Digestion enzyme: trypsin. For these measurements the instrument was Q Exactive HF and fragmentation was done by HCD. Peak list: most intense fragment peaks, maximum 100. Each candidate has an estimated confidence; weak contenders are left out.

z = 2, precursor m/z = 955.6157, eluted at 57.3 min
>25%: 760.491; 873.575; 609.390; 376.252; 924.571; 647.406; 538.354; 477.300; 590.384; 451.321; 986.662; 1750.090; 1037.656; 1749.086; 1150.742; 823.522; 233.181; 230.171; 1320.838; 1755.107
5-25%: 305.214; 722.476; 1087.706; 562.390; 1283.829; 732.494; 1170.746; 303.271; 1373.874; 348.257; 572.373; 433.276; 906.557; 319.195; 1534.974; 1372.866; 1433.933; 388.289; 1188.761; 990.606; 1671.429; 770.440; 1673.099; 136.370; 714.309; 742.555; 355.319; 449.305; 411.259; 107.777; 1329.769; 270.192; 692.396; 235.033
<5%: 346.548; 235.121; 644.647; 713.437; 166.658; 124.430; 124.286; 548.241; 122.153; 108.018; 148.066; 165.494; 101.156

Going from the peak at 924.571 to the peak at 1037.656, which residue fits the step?
With a residue mass of 113.084, leucine or isoleucine (L/I) matches the gap of 113.085.

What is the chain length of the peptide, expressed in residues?
Residue count: 13.

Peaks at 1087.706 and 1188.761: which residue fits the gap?
Gap 101.055: threonine (T), residue mass 101.048.

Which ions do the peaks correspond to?
* 451.321 = y1 +K[TMTpro]
* 538.354 = y2 +S
* 609.390 = y3 +A
* 722.476 = y4 +I
* 823.522 = y5 +T
* 924.571 = y6 +T
* 1037.656 = y7 +I
* 1150.742 = y8 +L
* 1320.838 = y10 +GI
* 1433.933 = y11 +I
* 1534.974 = y12 +T
* 376.252 = b1 +[TMTpro]-A
* 477.300 = b2 +T
* 590.384 = b3 +I
* 647.406 = b4 +G
* 760.491 = b5 +I
* 873.575 = b6 +L
* 986.662 = b7 +I
* 1087.706 = b8 +T
* 1188.761 = b9 +T
* 1372.866 = b11 +IA
* 906.557 = y6-H2O
* 572.373 = b3-H2O
* 1170.746 = b9-H2O
* 1283.829 = b10-H2O
* 348.257 = a1
* 449.305 = a2
* 562.390 = a3
* 732.494 = a5
* 305.214 = cleaved tag
* 1373.874 = b11+i

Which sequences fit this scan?
[TMTpro]-ATIGILITTIASK[TMTpro], near certain, 99%

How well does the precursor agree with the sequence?
Calculated m/z 955.6127 implies an error of +3.1 ppm.

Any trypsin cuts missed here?
Zero.

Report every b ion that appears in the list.
b1, b2, b3, b4, b5, b6, b7, b8, b9 and b11.